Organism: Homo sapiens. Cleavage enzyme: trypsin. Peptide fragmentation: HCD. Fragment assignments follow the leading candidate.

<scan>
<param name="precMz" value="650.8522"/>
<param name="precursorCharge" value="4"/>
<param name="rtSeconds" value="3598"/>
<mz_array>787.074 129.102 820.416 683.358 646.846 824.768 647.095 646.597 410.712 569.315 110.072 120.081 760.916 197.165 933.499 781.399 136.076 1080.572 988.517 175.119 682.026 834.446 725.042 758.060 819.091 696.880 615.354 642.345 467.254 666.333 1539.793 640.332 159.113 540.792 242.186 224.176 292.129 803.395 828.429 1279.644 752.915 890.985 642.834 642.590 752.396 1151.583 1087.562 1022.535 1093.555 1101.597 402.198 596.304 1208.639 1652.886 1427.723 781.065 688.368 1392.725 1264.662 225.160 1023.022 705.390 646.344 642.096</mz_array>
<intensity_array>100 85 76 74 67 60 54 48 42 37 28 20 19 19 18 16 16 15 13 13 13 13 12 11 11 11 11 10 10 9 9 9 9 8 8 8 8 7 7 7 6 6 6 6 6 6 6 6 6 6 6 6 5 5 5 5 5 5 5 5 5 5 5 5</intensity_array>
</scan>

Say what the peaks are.
110.07: immonium H | 120.08: immonium F | 136.08: immonium Y | 175.12: y(1) | 224.18: b(2)-H2O | 225.16: b(2)-NH3 | 242.19: b(2) | 292.13: internal-YQ | 402.20: y(7)-NH3++ | 410.71: y(7)++ | 467.25: y(8)++ | 540.79: y(9)++ | 569.32: y(5) | 596.30: y(10)-NH3++ | 615.35: b(11)++ | 646.34: p-H2O++++ | 646.60: p-NH3++++ | 646.85: p-NH3++++ M+1 | 647.10: p-NH3++++ M+2 | 666.33: y(6)-NH3 | 682.03: y(17)+++ | 683.36: y(6) | 688.37: b(12)-NH3++ | 696.88: b(12)++ | 725.04: y(18)+++ | 752.40: b(13)-NH3++ | 758.06: y(19)+++ | 760.92: b(13)++ | 787.07: y(20)+++ | 803.40: y(7)-NH3 | 820.42: y(7) | 824.77: y(21)+++ | 834.45: b(14)++ | 890.99: b(15)++ | 933.50: y(8) | 1022.54: y(17)++ | 1080.57: y(9) | 1208.64: y(10)

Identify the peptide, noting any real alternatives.
KLSVEGFRQALYQFLHNGSHLR (high)

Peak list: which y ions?
y1, y5, y6, y7, y8, y9, y10, y17, y18, y19, y20 and y21.